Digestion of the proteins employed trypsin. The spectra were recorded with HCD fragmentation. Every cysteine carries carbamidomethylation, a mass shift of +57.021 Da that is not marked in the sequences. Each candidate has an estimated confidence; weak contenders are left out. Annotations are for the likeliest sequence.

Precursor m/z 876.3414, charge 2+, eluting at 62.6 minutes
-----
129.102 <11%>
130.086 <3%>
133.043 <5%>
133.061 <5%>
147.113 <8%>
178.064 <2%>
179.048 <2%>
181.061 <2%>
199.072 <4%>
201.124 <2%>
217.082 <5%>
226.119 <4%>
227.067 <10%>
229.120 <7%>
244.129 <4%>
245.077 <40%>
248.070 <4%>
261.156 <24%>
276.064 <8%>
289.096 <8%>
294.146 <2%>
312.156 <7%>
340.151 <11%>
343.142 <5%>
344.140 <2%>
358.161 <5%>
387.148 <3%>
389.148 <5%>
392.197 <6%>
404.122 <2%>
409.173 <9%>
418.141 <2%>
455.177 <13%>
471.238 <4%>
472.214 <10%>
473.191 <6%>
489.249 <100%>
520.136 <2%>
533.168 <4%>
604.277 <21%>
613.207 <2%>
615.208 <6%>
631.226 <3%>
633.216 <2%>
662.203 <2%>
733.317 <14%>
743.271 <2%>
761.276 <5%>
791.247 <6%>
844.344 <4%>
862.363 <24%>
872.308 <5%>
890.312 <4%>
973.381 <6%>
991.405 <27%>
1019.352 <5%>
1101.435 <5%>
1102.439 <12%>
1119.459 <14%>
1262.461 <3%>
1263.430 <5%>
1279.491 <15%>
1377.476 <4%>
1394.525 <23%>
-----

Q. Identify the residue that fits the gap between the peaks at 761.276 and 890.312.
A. For a gap of 129.036, the match is glutamate (E), with residue mass 129.043.

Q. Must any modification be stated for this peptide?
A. Yes, it carries deamidation on N4.

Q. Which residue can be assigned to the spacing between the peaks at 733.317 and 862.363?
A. Observed difference: 129.046. Matching residue: glutamate (E). Residue mass: 129.043.

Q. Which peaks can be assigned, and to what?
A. 129.102: y(1)-H2O; 130.086: y(1)-NH3; 133.043: imm. C(cam); 147.113: y(1); 201.124: int. DL-CO; 217.082: a(2); 227.067: b(2)-H2O; 229.120: int. DL; 244.129: y(2)-NH3; 245.077: b(2); 248.070: int. N[+0.9840]C-CO; 261.156: y(2); 276.064: int. N[+0.9840]C; 289.096: int. CQ; 340.151: b(3)-H2O; 343.142: int. PMN; 358.161: b(3); 387.148: int. QEE; 389.148: int. LN[+0.9840]C; 392.197: y(3); 404.122: int. N[+0.9840]CQ; 418.141: int. CQE; 455.177: b(4)-H2O; 471.238: y(4)-H2O; 473.191: b(4); 489.249: y(4); 533.168: int. N[+0.9840]CQE; 604.277: y(5); 615.208: b(5)-H2O; 633.216: b(5); 733.317: y(6); 743.271: b(6)-H2O; 761.276: b(6); 844.344: y(7)-H2O; 862.363: y(7); 872.308: b(7)-H2O; 890.312: b(7); 991.405: y(8); 1019.352: b(8); 1102.439: y(9)-NH3; 1119.459: y(9); 1262.461: y(10)-NH3; 1263.430: b(10); 1279.491: y(10); 1394.525: y(11)

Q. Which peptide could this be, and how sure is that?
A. EDLN[+0.9840]CQEEEDPMNK
Confidence: 0.99

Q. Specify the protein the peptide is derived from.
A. Eukaryotic translation initiation factor 3 subunit G (EIF3G, O75821), residues 135 to 148.